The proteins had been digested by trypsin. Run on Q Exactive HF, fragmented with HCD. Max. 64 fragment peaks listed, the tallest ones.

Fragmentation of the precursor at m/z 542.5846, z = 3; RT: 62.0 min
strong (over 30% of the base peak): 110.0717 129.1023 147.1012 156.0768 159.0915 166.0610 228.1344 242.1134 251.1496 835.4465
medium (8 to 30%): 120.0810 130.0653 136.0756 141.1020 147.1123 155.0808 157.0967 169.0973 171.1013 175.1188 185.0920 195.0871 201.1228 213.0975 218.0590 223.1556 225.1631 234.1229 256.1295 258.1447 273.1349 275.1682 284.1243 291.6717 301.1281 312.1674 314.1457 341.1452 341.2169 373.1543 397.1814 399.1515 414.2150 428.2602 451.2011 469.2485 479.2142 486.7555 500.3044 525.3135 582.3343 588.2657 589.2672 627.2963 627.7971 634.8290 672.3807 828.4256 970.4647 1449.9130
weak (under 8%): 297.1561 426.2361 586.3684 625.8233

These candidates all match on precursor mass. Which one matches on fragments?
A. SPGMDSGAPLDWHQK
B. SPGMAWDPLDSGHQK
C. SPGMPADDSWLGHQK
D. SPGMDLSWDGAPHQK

SPGMPADDSWLGHQK, option C. b and y ions matched: 6 for A, 7 for B, 10 for C and 6 for D.

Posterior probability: 99%
Annotated peaks:
m/z 129.1023: y1-H2O
m/z 110.0717: Imm-H
m/z 159.0915: Imm-W
m/z 242.1134: b3
m/z 469.2485: y4
m/z 157.0967: a2
m/z 627.7971: y11^2+ 13C
m/z 582.3343: y5
m/z 627.2963: y11^2+
m/z 185.0920: b2
m/z 258.1447: y2-NH3
m/z 399.1515: PADD internal
m/z 284.1243: PAD internal
m/z 291.6717: y5^2+
m/z 275.1682: y2
m/z 147.1123: y1
m/z 970.4647: y8
m/z 373.1543: b4